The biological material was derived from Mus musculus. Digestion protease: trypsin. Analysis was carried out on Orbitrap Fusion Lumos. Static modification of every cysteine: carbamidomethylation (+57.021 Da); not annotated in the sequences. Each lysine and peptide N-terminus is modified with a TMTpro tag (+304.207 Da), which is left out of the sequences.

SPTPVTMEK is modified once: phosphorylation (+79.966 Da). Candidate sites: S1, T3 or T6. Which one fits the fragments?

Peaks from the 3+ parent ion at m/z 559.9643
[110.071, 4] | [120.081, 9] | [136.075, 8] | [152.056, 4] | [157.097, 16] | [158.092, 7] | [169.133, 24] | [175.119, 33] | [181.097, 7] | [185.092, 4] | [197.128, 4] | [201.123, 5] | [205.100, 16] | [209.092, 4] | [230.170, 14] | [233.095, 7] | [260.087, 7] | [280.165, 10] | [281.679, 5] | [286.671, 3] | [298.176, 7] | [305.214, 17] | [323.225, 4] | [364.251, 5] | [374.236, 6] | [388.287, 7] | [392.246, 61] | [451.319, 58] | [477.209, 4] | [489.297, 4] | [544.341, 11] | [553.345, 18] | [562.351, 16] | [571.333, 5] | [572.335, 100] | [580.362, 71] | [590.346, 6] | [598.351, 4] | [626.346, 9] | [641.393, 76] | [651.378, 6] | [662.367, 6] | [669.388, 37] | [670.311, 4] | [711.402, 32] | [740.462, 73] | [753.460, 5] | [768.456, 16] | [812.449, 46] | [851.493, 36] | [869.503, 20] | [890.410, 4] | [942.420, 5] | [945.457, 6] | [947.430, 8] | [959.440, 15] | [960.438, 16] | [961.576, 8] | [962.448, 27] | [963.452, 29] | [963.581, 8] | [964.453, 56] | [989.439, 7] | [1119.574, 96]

The position is T3, as in SPT[Phospho]PVTMEK. The ions b(1) at 392.246 and b(2) at 489.297 fit T3 and not S1. Ion(s) b(3) at 670.311 and y(4) at 812.449: match for T3, no match for T6.

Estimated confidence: 99%
Annotation: b(3)-H3PO4 572.335, y(2) 580.362, b(1) 392.246, y(1) 451.319, y(4) 812.449, b(4)-H3PO4 669.388, y(3) 711.402, b(6)-H3PO4 869.503, whole tag 305.214, b(5)-H3PO4 768.456, y(2)-H2O 562.351, int PVT-H2O 280.165, int PVT 298.176, y(2)-H2O++ 281.679, a(1) 364.251, b(3) 670.311, b(2) 489.297